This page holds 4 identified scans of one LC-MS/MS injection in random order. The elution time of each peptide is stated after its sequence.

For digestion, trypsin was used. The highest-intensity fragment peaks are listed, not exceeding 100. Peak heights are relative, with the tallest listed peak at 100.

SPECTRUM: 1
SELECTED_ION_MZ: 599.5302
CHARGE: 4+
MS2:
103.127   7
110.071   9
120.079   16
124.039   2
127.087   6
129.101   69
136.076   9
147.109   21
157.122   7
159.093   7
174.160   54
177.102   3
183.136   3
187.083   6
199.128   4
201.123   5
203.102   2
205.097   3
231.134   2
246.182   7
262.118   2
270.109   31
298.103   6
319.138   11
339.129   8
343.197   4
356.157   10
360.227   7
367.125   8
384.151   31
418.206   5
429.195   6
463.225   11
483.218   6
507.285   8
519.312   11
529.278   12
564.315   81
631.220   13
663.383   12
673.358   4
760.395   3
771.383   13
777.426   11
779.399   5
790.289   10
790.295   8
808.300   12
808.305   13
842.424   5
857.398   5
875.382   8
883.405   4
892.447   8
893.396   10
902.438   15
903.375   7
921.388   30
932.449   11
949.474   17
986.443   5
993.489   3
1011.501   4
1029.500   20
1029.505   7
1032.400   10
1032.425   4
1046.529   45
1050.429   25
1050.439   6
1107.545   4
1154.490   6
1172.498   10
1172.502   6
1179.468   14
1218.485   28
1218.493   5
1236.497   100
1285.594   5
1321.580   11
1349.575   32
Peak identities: 246.182 (y2 +VK), 360.227 (y3 +N), 564.315 (y5 +GF), 663.383 (y6 +V), 777.426 (y7 +N), 892.447 (y8 +D), 949.474 (y9 +G), 1046.529 (y10 +P), 808.305 (b6), 270.109 (b6+++), 921.388 (b7 +L), 1050.429 (b8 +E), 1179.468 (b9 +E), 1236.497 (b10 +G), 1349.575 (b11 +L), 129.101 (y1-H2O), 343.197 (y3-NH3), 760.395 (y7-NH3), 932.449 (y9-NH3), 1029.500 (y10-NH3), 790.295 (b6-H2O), 903.375 (b7-H2O), 1032.425 (b8-H2O), 1172.498 (b10-CH4SO), 1218.485 (b10-H2O), 893.396 (a7), 1321.580 (a11), 177.102 (int GF-CO), 205.097 (int GF), 262.118 (int FN), 319.138 (int GFN), 384.151 (int PGDN), 418.206 (int NVGF), 429.195 (int LEEG), 483.218 (int PGDNV), 110.071 (immonium H), 120.079 (immonium F)
Potential peptides:
1. EM[Oxidation]HHEQLEEGLPGDNVGFNVK (95%)
Retention time: 26.5 min

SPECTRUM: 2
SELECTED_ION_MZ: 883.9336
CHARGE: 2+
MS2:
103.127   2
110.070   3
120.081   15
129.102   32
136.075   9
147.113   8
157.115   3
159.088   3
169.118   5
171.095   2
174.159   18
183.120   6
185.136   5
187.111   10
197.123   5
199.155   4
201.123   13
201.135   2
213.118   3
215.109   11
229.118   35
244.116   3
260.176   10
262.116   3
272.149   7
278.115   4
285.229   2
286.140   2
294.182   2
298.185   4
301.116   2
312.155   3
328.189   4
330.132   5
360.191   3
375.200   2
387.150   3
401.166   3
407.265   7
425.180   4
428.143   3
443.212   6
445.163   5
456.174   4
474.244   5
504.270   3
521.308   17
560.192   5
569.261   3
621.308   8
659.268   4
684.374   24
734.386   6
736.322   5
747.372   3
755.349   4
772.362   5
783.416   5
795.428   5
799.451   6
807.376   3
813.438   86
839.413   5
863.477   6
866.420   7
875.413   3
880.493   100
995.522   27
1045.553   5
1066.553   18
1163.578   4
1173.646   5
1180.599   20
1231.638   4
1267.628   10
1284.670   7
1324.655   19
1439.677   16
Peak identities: 147.113 (y1 +K), 407.265 (y3 +FL), 521.308 (y4 +N), 684.374 (y5 +Y), 880.493 (y7 +PV), 995.522 (y8 +D), 1066.553 (y9 +A), 1180.599 (y10 +N), 1267.628 (y11 +S), 1324.655 (y12 +G), 1439.677 (y13 +N[Deamidated]), 229.118 (b2 +ID), 328.189 (b3 +V), 443.212 (b4 +N[Deamidated]), 129.102 (y1-H2O), 863.477 (y7-NH3), 1163.578 (y10-NH3), 569.261 (b6-H2O), 201.123 (a2), 875.413 (precursor-NH3++), 262.116 (int NF), 278.115 (int YN), 301.116 (int NAD), 312.155 (int DPV), 330.132 (int DVN[Deamidated]), 360.191 (int PVY), 375.200 (int NFL), 387.150 (int DVN[Deamidated]G), 425.180 (int YNF), 734.386 (int PVYNFL), 120.081 (immonium F), 136.075 (immonium Y)
Potential peptides:
1. IDVN[Deamidated]GSNADPVYNFLK (99%)
Retention time: 54.7 min

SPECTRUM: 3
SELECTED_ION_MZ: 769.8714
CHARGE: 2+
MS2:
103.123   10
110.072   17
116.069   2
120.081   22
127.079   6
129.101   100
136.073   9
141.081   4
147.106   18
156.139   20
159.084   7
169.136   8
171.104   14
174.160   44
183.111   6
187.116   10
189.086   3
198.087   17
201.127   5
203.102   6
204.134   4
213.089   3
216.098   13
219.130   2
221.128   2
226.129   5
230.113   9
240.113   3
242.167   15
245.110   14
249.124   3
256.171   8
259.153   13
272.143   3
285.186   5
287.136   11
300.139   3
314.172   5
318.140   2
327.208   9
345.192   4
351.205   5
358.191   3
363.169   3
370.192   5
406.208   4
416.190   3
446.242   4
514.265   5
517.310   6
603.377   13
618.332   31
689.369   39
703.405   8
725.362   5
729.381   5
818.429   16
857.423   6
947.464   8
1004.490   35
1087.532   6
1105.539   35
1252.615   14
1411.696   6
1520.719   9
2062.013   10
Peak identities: 703.405 (y6), 818.429 (y7 +N[Deamidated]), 947.464 (y8 +E), 1004.490 (y9 +G), 1105.539 (y10 +T), 1252.615 (y11 +F), 216.098 (b3 +ASG), 287.136 (b4 +A), 129.101 (y1-H2O), 1087.532 (y10-H2O), 198.087 (b3-H2O), 416.190 (b5-H2O), 363.169 (int SGAF), 120.081 (immonium F)
Potential peptides:
1. ASGAFTGEN[Deamidated]SVEQIK (98%)
Retention time: 18.4 min

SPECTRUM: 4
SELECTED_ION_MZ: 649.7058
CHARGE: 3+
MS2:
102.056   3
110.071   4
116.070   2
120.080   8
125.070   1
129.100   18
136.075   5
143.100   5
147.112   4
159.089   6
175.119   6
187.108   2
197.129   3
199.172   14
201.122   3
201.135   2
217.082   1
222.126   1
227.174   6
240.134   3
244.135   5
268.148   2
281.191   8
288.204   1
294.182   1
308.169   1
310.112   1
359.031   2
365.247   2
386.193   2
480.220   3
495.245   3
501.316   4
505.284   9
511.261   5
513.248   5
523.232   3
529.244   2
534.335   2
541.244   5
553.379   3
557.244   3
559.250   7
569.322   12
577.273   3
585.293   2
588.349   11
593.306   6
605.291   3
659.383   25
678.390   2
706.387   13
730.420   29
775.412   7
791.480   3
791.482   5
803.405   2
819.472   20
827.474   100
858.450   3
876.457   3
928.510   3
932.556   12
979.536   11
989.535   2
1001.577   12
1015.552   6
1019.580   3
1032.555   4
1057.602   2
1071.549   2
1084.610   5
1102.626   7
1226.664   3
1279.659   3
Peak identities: 175.119 (y1 +R), 288.204 (y2 +I), 501.316 (y4 +NV), 588.349 (y5 +S), 659.383 (y6 +A), 730.420 (y7 +A), 827.474 (y8 +P), 928.510 (y9 +T), 1015.552 (y10 +S), 227.174 (b2 +LI), 534.335 (b5 +IGH), 706.387 (b7 +N[Deamidated]G), 819.472 (b8 +I), 932.556 (b9 +L), 1019.580 (b10 +S), 1001.577 (b10-H2O), 1102.626 (b11-H2O), 678.390 (a7), 791.480 (a8), 201.122 (int LS), 240.134 (int PAA), 308.169 (int IGH), 310.112 (int GHN[Deamidated]), 110.071 (immonium H)
Potential peptides:
1. LIIGHN[Deamidated]GILSTPAASNVIR (95%)
Retention time: 46.9 min